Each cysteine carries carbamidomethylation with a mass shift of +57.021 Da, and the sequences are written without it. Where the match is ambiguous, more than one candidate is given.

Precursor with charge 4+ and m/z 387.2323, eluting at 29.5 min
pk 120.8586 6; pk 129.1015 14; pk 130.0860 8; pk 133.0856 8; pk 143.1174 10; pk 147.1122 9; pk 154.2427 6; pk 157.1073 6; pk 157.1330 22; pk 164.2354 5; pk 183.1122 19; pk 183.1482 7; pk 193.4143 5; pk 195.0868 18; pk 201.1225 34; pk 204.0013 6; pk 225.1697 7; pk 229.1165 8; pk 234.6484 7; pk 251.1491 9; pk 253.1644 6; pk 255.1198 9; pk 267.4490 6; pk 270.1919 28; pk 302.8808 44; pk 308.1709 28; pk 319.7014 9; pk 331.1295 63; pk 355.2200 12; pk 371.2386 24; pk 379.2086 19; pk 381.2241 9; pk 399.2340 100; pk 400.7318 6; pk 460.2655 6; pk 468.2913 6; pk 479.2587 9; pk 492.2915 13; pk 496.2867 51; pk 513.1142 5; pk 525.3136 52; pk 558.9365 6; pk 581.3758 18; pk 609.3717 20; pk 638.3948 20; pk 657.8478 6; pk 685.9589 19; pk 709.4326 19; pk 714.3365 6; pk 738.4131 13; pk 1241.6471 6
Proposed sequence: RIEPLEVALGHLAK 99%
PTMs: none; Chemical formula: C70H120N20O19; Mass error: -2.4 ppm; Intensity explained: 65%; Backbone bonds with an ion: 10 of 13; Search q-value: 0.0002; From protein: Titin (Ttn, A2ASS6); Location: 4349-4362; Precursor neutral mass: 1544.900 Da; Residues the ladder does not order: R1-I2, H11-A13
Peak labels:
| m/z | ion |
|---|---|
| 147.1122 | y1 |
| 468.2913 | y4 |
| 234.6484 | y4^2 |
| 525.3136 | y5 |
| 638.3948 | y6 |
| 319.7014 | y6^2 |
| 709.4326 | y7 |
| 355.2200 | y7^2 |
| 270.1919 | b2 |
| 399.2340 | b3 |
| 496.2867 | b4 |
| 609.3717 | b5 |
| 738.4131 | b6 |
| 129.1015 | y1-H2O |
| 130.0860 | y1-NH3 |
| 201.1225 | y2-NH3 |
| 460.2655 | y9-H2O^2 |
| 253.1644 | b2-NH3 |
| 381.2241 | b3-H2O |
| 479.2587 | b4-NH3 |
| 371.2386 | a3 |
| 581.3758 | a5 |
| 195.0868 | int GH |
| 229.1165 | int EV |
| 251.1491 | int HL |
| 308.1709 | int LGH |
| 379.2086 | int ALGH |

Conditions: Sample species: Mus musculus. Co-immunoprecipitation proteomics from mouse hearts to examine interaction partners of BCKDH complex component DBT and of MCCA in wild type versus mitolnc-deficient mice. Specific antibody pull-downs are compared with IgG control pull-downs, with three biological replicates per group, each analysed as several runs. Digest: trypsin. Acquisition details: instrument Q Exactive, fragmentation HCD.